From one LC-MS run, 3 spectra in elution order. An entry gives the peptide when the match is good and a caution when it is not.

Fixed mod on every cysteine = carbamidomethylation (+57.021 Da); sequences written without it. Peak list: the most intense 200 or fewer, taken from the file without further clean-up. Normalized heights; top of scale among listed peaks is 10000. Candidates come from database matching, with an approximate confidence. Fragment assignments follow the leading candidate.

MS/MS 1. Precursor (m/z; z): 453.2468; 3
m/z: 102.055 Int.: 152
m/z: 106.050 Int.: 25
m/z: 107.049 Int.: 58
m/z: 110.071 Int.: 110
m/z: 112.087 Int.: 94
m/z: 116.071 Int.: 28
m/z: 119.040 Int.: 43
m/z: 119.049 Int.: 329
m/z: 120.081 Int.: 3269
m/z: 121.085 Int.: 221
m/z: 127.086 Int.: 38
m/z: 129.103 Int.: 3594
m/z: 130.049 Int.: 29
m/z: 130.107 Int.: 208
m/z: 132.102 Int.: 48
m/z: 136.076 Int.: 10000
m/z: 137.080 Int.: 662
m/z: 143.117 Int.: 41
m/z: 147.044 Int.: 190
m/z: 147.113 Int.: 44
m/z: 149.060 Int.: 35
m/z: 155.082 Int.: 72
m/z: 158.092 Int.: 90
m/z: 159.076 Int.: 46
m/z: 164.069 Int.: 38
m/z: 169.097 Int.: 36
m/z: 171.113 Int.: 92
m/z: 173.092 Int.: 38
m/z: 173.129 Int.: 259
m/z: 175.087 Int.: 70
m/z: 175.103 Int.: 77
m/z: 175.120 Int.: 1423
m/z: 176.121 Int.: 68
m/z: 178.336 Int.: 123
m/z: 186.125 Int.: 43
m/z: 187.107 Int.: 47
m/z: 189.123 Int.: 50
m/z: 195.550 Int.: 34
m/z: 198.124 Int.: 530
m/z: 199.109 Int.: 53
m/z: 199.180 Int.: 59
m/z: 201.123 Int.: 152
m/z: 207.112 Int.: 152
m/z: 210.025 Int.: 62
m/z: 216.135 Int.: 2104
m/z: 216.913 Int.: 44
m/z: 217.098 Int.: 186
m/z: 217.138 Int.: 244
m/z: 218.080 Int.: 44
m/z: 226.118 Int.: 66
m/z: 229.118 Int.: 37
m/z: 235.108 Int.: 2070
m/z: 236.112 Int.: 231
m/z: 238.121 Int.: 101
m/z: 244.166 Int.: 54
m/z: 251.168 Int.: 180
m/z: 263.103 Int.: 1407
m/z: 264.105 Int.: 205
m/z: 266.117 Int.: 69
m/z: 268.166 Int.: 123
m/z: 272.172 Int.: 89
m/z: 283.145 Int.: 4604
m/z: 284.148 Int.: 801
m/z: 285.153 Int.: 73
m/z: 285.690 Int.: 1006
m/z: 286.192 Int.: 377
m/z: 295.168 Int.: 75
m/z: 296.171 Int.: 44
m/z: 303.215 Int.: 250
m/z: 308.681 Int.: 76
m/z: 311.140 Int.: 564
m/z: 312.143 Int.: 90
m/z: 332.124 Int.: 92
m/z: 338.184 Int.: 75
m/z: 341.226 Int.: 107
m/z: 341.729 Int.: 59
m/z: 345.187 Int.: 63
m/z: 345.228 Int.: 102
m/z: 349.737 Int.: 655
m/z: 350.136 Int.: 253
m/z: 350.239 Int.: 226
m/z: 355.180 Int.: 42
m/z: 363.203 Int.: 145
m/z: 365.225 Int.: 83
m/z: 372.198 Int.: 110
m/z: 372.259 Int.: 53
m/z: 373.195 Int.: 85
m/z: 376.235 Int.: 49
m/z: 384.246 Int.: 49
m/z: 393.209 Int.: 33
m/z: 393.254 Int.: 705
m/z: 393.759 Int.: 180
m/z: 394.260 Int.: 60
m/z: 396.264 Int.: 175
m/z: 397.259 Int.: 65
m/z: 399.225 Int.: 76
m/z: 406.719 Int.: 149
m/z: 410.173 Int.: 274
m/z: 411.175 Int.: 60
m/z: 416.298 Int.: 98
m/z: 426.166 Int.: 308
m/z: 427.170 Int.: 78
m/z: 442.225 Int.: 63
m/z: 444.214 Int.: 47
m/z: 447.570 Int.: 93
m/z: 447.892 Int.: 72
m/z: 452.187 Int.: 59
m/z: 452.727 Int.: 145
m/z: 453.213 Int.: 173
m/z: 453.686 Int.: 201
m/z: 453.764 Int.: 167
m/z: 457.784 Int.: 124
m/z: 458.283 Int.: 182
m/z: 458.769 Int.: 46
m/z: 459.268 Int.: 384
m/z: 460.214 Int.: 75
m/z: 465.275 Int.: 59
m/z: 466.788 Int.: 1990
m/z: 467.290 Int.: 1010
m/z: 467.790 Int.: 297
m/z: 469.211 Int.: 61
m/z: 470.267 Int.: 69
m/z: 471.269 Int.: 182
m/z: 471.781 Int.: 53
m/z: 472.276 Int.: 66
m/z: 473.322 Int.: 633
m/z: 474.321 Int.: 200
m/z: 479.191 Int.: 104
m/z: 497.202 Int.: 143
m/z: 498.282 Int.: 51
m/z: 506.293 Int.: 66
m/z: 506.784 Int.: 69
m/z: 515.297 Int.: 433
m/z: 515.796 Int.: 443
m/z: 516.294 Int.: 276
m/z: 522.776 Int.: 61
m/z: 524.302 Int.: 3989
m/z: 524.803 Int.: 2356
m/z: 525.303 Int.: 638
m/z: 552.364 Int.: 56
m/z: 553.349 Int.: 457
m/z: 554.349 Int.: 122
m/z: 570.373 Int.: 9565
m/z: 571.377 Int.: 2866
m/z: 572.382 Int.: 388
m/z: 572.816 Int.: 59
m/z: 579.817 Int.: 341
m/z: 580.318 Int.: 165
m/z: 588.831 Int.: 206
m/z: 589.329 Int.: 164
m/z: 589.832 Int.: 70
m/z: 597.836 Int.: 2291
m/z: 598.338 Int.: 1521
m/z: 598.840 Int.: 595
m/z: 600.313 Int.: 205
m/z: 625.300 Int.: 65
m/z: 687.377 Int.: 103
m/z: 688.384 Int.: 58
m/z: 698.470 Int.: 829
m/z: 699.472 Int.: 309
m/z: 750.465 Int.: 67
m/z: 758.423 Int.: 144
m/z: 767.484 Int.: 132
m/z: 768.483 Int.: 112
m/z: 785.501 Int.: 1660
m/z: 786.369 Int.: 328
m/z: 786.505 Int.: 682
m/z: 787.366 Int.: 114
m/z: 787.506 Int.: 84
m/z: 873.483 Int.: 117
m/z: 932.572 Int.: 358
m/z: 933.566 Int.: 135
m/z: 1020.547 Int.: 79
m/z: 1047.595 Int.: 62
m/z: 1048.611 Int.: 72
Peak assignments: 112.087 imm. R-17, 120.081 imm. F, 121.085 imm. F iso1, 127.086 int PG-28, 136.076 imm. Y, 137.080 imm. Y iso1, 143.117 int GI-28, 155.082 int PG, 158.092 y1-17, 171.113 int GI, 175.120 y1, 176.121 y1 iso1, 198.124 int SK-18, 207.112 int FS-28, 216.135 int SK, 217.098 int FS-18, 217.138 int SK iso1, 235.108 int FS, 236.112 int FS iso1, 263.103 int FD, 264.105 int FD iso1, 268.166 int PGI, 283.145 a2, 284.148 a2 iso1, 285.153 a2 iso2, 285.690 y5(2+), 286.192 y5(2+) iso1, 303.215 y2, 311.140 b2, 312.143 b2 iso1, 332.124 int DFS-18, 341.226 y6-17(2+), 341.729 y6-17(2+) iso1, 349.737 y6(2+), 350.136 int DFS, 350.239 y6(2+) iso1, 363.203 int FSK, 384.246 y7-18(2+), 393.254 y7(2+), 393.759 y7(2+) iso1, 394.260 y7(2+) iso2, 396.264 int KPGI, 410.173 int FDF, 411.175 int FDF iso1, 416.298 y3, 426.166 b3, 427.170 b3 iso1, 447.570 parent-17(3+), 457.784 y8-18(2+), 466.788 y8(2+), 467.290 y8(2+) iso1, 467.790 y8(2+) iso2, 473.322 y4, 474.321 y4 iso1, 497.202 int FDFS, 515.297 y9-18(2+), 515.796 y9-18(2+) iso1, 516.294 y9-18(2+) iso2, 524.302 y9(2+), 524.803 y9(2+) iso1, 525.303 y9(2+) iso2, 553.349 y5-17, 554.349 y5-17 iso1, 570.373 y5, 571.377 y5 iso1, 572.382 y5 iso2, 588.831 y10-18(2+), 589.329 y10-18(2+) iso1, 589.832 y10-18(2+) iso2, 597.836 y10(2+), 598.338 y10(2+) iso1, 598.840 y10(2+) iso2, 698.470 y6, 699.472 y6 iso1, 767.484 y7-18, 768.483 y7-18 iso1, 785.501 y7, 786.505 y7 iso1, 787.506 y7 iso2, 932.572 y8, 1047.595 y9
Ranked matches:
1. YFDFSKPGIKR - firm, 99%

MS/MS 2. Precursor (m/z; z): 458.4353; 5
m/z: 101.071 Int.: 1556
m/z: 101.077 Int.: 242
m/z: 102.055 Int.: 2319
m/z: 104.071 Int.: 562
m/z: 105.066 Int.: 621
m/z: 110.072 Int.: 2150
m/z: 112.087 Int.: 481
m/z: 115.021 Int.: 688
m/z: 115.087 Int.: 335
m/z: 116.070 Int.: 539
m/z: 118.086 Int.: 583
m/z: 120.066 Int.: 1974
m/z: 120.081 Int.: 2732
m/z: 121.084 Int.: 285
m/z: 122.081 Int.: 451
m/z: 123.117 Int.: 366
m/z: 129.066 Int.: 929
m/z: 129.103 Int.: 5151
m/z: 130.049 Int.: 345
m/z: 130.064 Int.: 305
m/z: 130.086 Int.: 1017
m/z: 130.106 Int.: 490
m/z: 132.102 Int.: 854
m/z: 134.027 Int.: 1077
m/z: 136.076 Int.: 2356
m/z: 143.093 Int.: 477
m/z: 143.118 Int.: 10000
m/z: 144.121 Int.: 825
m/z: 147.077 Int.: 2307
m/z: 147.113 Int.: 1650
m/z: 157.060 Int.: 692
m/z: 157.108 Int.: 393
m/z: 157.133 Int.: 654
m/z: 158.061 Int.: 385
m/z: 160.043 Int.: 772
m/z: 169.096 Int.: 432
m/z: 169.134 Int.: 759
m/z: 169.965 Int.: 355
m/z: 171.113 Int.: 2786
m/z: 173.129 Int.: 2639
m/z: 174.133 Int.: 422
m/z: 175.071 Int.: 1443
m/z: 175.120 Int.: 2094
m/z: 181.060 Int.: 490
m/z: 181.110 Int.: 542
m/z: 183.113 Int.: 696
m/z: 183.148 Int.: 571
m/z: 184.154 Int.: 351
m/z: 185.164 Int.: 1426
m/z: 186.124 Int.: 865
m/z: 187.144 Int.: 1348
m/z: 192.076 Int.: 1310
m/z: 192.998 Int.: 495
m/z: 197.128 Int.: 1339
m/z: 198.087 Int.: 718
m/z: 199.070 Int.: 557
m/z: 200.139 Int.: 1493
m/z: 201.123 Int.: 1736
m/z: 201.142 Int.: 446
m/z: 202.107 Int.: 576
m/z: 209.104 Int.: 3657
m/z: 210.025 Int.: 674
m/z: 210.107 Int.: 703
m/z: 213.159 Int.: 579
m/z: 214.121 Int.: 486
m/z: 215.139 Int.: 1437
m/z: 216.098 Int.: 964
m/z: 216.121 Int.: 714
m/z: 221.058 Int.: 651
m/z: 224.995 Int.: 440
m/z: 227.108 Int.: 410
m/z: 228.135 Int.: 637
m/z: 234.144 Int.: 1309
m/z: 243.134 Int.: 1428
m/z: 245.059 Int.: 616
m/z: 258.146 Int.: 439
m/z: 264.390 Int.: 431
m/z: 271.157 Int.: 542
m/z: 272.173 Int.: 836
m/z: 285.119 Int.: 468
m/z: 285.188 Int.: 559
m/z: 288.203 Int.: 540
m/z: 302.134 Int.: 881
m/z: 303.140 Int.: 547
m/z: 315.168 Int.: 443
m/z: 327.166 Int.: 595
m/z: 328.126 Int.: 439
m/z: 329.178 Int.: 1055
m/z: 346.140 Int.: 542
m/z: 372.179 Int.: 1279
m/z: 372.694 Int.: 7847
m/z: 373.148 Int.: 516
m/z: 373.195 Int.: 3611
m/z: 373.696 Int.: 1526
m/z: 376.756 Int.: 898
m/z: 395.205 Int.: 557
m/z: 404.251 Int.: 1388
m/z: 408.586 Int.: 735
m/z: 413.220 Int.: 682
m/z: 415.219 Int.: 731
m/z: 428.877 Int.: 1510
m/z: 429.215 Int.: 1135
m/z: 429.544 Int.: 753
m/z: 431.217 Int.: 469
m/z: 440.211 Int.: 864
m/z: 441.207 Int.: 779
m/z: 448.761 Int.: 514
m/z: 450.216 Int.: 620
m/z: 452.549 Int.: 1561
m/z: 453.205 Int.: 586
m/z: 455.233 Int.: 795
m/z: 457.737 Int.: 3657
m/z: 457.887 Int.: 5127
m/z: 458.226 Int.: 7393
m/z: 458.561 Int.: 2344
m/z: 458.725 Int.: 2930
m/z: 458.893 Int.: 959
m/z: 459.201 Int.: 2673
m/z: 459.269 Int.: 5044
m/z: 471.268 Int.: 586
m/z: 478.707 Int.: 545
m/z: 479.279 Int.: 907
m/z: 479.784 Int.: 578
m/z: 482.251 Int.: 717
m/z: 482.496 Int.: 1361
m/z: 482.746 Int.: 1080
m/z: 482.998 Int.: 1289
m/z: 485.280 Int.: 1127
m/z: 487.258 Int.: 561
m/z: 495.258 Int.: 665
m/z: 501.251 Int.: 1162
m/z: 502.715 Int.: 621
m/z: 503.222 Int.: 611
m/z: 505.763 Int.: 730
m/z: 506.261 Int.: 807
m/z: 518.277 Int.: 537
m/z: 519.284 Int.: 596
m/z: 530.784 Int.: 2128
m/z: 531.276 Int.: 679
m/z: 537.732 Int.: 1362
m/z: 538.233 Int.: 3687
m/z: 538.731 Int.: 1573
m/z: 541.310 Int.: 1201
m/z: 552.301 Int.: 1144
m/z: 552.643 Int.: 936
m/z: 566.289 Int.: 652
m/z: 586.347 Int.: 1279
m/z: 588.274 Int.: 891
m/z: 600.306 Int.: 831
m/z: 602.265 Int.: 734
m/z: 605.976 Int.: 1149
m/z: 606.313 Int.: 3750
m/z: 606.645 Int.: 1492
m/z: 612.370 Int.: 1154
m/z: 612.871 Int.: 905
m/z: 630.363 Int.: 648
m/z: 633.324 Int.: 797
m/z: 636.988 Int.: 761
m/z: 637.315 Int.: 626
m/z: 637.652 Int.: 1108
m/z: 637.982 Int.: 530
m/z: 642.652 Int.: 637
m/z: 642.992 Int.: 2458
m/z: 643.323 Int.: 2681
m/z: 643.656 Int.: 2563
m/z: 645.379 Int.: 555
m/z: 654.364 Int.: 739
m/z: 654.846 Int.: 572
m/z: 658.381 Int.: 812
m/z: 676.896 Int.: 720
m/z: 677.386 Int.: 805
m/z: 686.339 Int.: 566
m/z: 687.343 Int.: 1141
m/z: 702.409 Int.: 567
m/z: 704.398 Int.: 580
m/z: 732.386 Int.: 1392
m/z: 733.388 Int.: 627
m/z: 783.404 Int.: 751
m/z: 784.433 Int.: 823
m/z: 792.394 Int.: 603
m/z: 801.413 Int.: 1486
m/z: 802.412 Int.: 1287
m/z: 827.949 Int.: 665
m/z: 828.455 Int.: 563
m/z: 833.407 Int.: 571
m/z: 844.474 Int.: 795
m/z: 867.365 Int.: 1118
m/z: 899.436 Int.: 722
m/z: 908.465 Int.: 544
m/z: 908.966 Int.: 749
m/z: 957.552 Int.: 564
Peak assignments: 102.055 imm. E, 110.072 imm. H, 112.087 imm. R-17, 129.103 y1-18, 130.086 y1-17, 143.118 a2, 144.121 a2 iso1, 147.113 y1, 171.113 b2, 181.110 y5(3+), 234.144 y2, 258.146 b3, 271.157 y5(2+), 327.166 b4-18, 404.251 y4, 408.586 y10(3+), 485.280 y12(3+), 541.310 y5, 552.301 y14(3+), 612.370 y10(2+), 612.871 y10(2+) iso1, 676.896 y11(2+), 784.433 y13(2+), 827.949 y14(2+), 828.455 y14(2+) iso1
Ranked matches:
1. GLSSQ(+0.98)CSNTEKRLWVHGLSK - fair, 75%
2. GLSSQCSN(+0.98)TEKRLWVHGLSK - speculative, 10%

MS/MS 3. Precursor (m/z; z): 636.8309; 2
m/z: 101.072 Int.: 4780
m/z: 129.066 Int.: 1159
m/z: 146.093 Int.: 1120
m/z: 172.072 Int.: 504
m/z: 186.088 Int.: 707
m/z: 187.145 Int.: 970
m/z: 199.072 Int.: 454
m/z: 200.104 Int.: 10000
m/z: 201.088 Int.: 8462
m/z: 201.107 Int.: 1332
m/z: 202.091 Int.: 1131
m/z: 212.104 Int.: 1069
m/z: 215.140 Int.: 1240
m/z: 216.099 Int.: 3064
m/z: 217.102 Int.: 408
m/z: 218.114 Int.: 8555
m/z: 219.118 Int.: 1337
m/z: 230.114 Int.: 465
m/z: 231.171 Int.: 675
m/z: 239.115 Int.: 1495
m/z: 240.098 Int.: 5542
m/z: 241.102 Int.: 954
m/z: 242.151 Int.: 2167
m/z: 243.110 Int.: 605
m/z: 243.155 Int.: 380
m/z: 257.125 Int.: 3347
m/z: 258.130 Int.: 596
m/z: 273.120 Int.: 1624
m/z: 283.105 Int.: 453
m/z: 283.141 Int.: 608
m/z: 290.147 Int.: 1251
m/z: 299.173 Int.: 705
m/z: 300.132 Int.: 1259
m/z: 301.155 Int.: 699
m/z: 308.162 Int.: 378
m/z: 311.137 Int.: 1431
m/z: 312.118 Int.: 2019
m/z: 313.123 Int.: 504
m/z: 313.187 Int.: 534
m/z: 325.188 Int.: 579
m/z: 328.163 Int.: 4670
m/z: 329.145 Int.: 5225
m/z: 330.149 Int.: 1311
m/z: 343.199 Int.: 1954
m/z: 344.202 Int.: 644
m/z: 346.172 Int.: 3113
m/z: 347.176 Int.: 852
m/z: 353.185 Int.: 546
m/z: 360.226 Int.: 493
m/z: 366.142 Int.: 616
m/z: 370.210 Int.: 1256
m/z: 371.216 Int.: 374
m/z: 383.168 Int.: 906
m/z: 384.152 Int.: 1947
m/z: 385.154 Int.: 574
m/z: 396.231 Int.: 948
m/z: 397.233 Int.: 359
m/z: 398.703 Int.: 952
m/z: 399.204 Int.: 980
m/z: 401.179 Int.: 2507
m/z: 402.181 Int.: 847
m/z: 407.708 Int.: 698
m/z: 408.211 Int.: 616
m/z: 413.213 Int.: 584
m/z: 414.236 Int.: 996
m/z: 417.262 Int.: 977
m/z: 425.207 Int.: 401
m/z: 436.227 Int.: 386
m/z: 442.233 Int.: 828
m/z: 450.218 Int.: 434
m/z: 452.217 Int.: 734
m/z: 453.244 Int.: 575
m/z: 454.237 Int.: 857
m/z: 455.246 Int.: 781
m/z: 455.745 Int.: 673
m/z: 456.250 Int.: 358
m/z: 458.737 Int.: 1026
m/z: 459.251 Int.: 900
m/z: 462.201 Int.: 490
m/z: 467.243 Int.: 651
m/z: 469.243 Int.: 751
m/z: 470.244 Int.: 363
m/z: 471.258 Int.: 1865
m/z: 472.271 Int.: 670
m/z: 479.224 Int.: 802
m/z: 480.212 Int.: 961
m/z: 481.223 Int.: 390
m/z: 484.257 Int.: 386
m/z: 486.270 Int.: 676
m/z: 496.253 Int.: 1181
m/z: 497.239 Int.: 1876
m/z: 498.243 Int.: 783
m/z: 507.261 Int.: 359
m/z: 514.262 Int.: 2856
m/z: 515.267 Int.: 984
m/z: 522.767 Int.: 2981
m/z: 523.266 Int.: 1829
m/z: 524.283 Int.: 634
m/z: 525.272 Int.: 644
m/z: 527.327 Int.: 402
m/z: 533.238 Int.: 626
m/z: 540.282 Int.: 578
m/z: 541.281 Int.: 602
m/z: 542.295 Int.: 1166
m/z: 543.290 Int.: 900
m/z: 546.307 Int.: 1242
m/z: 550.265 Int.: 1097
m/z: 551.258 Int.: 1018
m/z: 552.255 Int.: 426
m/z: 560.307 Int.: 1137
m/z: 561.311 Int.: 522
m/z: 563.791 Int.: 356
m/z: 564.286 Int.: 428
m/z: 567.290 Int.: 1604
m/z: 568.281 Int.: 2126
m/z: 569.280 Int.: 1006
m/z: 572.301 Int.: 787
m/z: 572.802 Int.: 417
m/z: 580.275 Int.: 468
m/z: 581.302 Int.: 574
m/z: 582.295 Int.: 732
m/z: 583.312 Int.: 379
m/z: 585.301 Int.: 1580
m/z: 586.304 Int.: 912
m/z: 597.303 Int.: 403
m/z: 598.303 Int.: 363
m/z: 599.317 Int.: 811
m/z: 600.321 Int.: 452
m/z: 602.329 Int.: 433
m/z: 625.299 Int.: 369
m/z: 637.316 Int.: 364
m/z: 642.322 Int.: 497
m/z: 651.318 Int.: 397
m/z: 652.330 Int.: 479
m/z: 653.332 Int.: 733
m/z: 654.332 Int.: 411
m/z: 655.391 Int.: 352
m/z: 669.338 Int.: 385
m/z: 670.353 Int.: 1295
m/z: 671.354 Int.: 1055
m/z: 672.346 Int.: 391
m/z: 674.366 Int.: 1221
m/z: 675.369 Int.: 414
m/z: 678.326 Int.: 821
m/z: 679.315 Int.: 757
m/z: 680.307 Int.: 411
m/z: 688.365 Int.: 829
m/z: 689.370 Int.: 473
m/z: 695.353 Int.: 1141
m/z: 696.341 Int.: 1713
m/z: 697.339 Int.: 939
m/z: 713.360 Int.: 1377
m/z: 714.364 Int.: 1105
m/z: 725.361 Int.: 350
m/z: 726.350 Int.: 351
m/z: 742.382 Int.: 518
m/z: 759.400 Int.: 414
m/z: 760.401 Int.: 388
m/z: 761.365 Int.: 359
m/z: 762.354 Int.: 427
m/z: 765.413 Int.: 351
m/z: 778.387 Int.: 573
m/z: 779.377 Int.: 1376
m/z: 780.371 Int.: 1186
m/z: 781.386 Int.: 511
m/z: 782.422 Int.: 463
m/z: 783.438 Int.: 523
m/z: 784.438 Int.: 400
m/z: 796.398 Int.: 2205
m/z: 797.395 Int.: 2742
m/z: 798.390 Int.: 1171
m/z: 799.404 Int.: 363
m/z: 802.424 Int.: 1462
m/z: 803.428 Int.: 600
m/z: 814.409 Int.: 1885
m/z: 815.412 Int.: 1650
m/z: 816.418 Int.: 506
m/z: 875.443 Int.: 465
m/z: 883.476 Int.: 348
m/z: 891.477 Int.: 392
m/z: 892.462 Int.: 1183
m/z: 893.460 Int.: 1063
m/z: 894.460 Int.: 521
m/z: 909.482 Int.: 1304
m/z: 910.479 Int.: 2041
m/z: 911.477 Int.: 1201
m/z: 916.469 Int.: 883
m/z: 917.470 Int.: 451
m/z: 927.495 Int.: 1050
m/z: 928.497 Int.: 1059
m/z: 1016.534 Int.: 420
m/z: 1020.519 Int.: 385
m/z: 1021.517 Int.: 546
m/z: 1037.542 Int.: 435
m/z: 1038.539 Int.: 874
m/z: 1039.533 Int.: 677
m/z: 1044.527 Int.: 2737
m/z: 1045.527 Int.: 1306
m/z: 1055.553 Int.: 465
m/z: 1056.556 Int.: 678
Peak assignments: 101.072 imm. Q, 172.072 int NG, 186.088 int GQ, 187.145 int TL-28, 199.072 b2-17, 200.104 y2-18, 201.088 y2-17, 201.107 y2-18 iso1, 202.091 y2-17 iso1, 212.104 int QT-18, 215.140 int TL, 216.099 b2, 217.102 b2 iso1, 218.114 y2, 219.118 y2 iso1, 230.114 int QT, 242.151 int QL, 243.155 int QL iso1, 257.125 int QQ, 258.130 int QQ iso1, 273.120 b3, 299.173 int GQL, 300.132 int NGQ, 313.187 int QLA, 325.188 int QTL-18, 328.163 y3-18, 329.145 y3-17, 330.149 y3-17 iso1, 343.199 int QTL, 344.202 int QTL iso1, 346.172 y3, 347.176 y3 iso1, 370.210 int LQQ, 371.216 int LQQ iso1, 383.168 b4-18, 384.152 b4-17, 385.154 b4-17 iso1, 401.179 b4, 402.181 b4 iso1, 413.213 int NGQL, 414.236 int LAQT, 442.233 y4-17, 471.258 int QTLQ, 486.270 a5, 496.253 b5-18, 497.239 b5-17, 498.243 b5-17 iso1, 514.262 b5, 515.267 b5 iso1, 542.295 y5-18, 560.307 y5, 561.311 y5 iso1, 567.290 b6-18, 585.301 b6, 586.304 b6 iso1, 670.353 y6-18, 671.354 y6-18 iso1, 688.365 y6, 689.370 y6 iso1, 695.353 b7-18, 713.360 b7, 714.364 b7 iso1, 742.382 y7-17, 759.400 y7, 760.401 y7 iso1, 796.398 b8-18, 814.409 b8, 815.412 b8 iso1, 816.418 b8 iso2, 909.482 b9-18, 927.495 b9, 928.497 b9 iso1, 1037.542 b10-18, 1055.553 b10
Ranked matches:
1. TNGQLAQTLQQA - firm, 99%

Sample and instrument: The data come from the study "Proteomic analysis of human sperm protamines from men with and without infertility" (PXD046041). Taxon: Homo sapiens. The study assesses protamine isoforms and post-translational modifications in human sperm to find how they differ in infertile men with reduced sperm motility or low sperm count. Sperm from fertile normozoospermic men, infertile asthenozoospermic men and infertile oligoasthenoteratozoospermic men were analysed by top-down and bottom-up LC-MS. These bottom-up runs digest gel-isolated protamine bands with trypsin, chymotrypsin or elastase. Conditions of this sample: material: sperm; extract: acid-extracted protamines, gel bands of protamine 1 and 2. The sample was digested using trypsin. MS/MS acquired on Orbitrap Fusion Lumos.